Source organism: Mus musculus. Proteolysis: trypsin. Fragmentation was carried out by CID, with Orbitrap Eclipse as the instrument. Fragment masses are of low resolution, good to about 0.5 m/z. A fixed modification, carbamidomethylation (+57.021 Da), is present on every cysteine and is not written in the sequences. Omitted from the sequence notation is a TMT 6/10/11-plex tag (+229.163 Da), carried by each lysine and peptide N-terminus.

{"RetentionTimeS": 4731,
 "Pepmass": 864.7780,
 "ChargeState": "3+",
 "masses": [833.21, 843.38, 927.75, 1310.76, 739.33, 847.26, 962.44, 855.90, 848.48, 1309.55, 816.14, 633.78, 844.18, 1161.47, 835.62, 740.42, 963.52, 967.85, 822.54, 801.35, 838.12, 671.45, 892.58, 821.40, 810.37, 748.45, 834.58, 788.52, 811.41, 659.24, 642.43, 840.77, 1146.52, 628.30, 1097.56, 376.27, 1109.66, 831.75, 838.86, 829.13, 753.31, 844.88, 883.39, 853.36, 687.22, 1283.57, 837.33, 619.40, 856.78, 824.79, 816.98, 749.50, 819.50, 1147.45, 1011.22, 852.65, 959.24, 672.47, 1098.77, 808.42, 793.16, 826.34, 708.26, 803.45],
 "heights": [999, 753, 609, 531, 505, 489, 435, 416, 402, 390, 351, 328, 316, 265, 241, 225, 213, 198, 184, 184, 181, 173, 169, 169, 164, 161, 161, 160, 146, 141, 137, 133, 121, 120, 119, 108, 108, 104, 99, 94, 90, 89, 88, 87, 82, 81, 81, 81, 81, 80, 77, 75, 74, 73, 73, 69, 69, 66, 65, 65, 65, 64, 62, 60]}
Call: GALSLYQPSHPDSSLAPGPSEPR, 99%
Mods: only the fixed ones
Elemental formula: C111[13C]4H179N30[15N]O37
Calculated monoisotopic mass: 2591.3183 Da
Mass error: -2.4 ppm
Intensity explained: 37%
Backbone bonds with an ion: 11 of 22
From protein: Myosin phosphatase Rho-interacting protein (Mprip, Q5SWZ5)
Residues: 1873-1895
Stretches of unproven order: G1-L3, S4-L5, P8-S9, P11-D12, P17-E21, P22-R23
Explained peaks:
* 927.75 = b16(2+)
* 739.33 = y7
* 962.44 = b7
* 1309.55 = y13
* 816.14 = y16(2+)
* 1161.47 = b21(2+)
* 835.62 = b14(2+)
* 740.42 = y7+i
* 963.52 = b7+i
* 671.45 = b5
* 810.37 = y8
* 748.45 = b12(2+)
* 834.58 = b6
* 642.43 = y6 or b10(2+)
* 1146.52 = b9
* 1097.56 = y11
* 1283.57 = b10
* 1147.45 = b9+i
* 672.47 = b5+i
* 826.34 = b14-H2O(2+)
* 708.26 = y20(3+)